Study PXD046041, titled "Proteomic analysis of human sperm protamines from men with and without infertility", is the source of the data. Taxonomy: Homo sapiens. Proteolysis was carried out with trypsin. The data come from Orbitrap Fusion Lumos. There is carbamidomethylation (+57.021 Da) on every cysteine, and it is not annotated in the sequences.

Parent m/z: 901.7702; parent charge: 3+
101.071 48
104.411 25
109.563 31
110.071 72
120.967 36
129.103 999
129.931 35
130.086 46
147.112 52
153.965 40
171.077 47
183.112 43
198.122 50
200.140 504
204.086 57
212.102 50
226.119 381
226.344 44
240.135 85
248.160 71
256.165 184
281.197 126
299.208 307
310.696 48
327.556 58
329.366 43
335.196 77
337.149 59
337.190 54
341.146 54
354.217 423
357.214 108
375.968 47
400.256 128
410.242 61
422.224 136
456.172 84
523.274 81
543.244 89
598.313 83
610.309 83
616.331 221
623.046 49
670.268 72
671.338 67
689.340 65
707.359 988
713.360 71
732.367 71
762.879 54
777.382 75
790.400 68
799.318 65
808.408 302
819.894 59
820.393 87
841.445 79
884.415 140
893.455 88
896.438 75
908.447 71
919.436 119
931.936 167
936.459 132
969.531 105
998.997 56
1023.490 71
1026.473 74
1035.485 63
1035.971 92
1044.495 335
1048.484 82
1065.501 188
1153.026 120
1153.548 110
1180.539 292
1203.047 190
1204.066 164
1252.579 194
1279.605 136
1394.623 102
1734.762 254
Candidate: AKVTSEPQKPNEDVDEQTPSTSSTK (prob. 99%)
Mods: none; Formula: C111H183N31O47; Theoretical neutral mass: 2702.2883 Da; Precursor error: +0.2 ppm; Share of listed intensity explained: 73%; Cleavages seen: 19 of 24; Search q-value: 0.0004; Protein: Uncharacterized protein CXorf51A (CXorf51A, A0A1B0GTR3); Species: Homo sapiens; Measured neutral mass: 2702.289 Da; Residues the ladder does not order: A1-K2, S5-E6, P7-Q8, P10-E12
Peak annotations: y1+ +K 147.112 | y2+ +T 248.160 | y3+ +S 335.196 | y4+ +S 422.224 | y5+ +T 523.274 | y6+ +S 610.309 | y7+ +P 707.359 | y8+ +T 808.408 | y9+ +Q 936.459 | y10+ +E 1065.501 | y11+ +D 1180.539 | y12+ +V 1279.605 | y13+ +D 1394.623 | y16+ +PNE 1734.762 | y17++ +K 931.936 | y19++ +PQ 1044.495 | y22++ +TSE 1203.047 | y23++ +V 1252.579 | b2+ +AK 200.140 | b3+ +V 299.208 | b4+ +T 400.256 | b6+ +SE 616.331 | b8+ +PQ 841.445 | b9+ +K 969.531 | b15++ 819.894 | b16++ +E 884.415 | y1-H2O+ 129.103 | y1-NH3+ 130.086 | y7-H2O+ 689.340 | y8-H2O+ 790.400 | y9-NH3+ 919.436 | y10-NH3+ 1048.484 | y19-H2O++ 1035.485 | y19-NH3++ 1035.971 | b2-NH3+ 183.112 | b3-H2O+ 281.197 | b6-H2O+ 598.313 | PQ-CO internal 198.122 | PN internal 212.102 | PQ internal 226.119 | PNE internal 341.146 | PNED internal 456.172 | PNEDVD internal 670.268 | immonium Q 101.071 | b15++ isotope 820.393